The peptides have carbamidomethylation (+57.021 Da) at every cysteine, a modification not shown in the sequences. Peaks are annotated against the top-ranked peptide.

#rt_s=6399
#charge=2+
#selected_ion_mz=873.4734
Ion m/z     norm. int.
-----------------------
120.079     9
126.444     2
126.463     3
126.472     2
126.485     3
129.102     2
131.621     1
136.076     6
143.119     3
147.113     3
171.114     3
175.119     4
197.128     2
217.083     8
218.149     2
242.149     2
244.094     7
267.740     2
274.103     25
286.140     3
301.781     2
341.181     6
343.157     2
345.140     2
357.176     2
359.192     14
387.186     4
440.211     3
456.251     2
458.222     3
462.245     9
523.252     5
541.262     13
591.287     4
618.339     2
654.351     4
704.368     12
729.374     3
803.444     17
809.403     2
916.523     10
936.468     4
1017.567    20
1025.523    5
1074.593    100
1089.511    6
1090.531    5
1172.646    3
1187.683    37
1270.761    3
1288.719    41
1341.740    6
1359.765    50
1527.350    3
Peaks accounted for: 143.119 -> int. GI-CO, 171.114 -> int. GI, 175.119 -> y1, 217.083 -> b2, 242.149 -> int. GIA, 274.103 -> b3, 286.140 -> int. N(+0.98)GI, 357.176 -> int. N(+0.98)GIA, 359.192 -> a4, 387.186 -> b4, 440.211 -> b5-H2O, 458.222 -> b5, 462.245 -> y3, 541.262 -> b6-H2O, 591.287 -> y4, 654.351 -> b7-H2O, 704.368 -> y5, 729.374 -> b8, 803.444 -> y6, 916.523 -> y7, 1017.567 -> y8, 1074.593 -> y9, 1187.683 -> y10, 1288.719 -> y11, 1341.740 -> y12-H2O, 1359.765 -> y12
Rank 1: TN(+0.98)GIATIGTLVLEWTR 98%
Elemental formula: C78H128N20O25
Share of listed intensity explained: 81%
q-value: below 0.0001
From protein: alpha-1,2-Mannosidase (SMACR_03884, A0A8S8ZS51)
Location: 232-247
Residues whose order the peaks leave open: T1-N2, W14-T15

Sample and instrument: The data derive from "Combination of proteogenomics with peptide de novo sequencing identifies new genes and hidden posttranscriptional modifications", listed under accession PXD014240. Material from Sordaria macrospora was analysed. The sample: strain: R19027 (wild type); genotype: wild type; genome: PRJNA391581; material: mycelium; time: 7 days; medium: BMM liquid medium; method: trypsin digestion, pH 8. Protease: trypsin.